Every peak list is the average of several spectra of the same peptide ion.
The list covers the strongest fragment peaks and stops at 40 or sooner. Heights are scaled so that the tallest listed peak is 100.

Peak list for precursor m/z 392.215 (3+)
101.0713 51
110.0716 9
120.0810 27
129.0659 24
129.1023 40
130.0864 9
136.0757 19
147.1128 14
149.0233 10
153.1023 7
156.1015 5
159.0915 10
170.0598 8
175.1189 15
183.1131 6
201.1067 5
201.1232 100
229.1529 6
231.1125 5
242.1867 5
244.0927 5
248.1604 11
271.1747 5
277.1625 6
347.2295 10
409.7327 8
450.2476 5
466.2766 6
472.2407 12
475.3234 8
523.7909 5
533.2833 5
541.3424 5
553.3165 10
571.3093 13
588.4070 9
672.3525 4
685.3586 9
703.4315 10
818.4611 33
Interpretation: GADIDDLKVTK
Chance of being right: 99%
Competing matches: -
Calculated mass: 1173.6241 Da
Protein: Large ribosomal subunit protein uL22 (rplV, P61175)
Position in protein: 63-73
Species: Escherichia coli
Order not fixed by the main ion series: G1-A2
Ions assigned: 101.0713 [a2], 129.0659 [b2], 129.1023 [y1-H2O], 130.0864 [y1-NH3], 147.1128 [y1], 244.0927 [b3], 248.1604 [y2], 347.2295 [y3], 409.7327 [y7^2], 466.2766 [y8^2], 472.2407 [DDLK internal], 475.3234 [y4], 523.7909 [y9^2], 588.4070 [y5], 703.4315 [y6], 818.4611 [y7]

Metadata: The sample analysed here came from Escherichia coli. How were the ions fragmented? By HCD.